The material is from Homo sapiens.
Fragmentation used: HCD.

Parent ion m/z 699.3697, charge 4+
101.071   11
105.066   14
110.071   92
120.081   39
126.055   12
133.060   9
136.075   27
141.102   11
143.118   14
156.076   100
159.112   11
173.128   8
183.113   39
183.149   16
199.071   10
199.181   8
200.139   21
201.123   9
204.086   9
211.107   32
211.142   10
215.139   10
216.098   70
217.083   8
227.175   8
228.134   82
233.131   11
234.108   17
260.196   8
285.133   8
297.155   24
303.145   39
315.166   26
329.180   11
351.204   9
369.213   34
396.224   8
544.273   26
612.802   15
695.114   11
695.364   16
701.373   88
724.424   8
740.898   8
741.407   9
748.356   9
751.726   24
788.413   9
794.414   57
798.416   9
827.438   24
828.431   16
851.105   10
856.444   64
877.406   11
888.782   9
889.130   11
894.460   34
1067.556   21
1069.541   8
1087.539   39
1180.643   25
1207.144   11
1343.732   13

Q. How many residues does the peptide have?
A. It has 25 residues.

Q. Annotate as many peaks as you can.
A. 156.076 -> y1 +H; 303.145 -> y2 +F; 748.356 -> y7; 877.406 -> y8 +E; 1087.539 -> y10 +PI; 544.273 -> y10(2+); 612.802 -> y11(2+) +H; 751.726 -> y20(3+); 794.414 -> y21(3+) +Q; 827.438 -> y22(3+) +V; 856.444 -> y23(3+) +S; 894.460 -> y24(3+) +N; 228.134 -> b2 +LN; 315.166 -> b3 +S; 798.416 -> b22(3+); 285.133 -> y2-H2O; 211.107 -> b2-NH3; 297.155 -> b3-H2O; 396.224 -> b4-H2O; 200.139 -> a2; 695.114 -> precursor-NH3(4+); 173.128 -> internal TV-CO; 183.113 -> internal TV-H2O; 183.149 -> internal PL-CO; 199.071 -> internal SE-H2O; 201.123 -> internal TV; 211.142 -> internal PL; 216.098 -> internal QS; 217.083 -> internal SE; 101.071 -> Imm-Q; 110.071 -> Imm-H; 120.081 -> Imm-F; 695.364 -> precursor-NH3(4+) 13C

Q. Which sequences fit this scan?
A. LNSVQSSERPLFLVHPIEGSTTVFH
P(correct): 0.99
Alternatives: none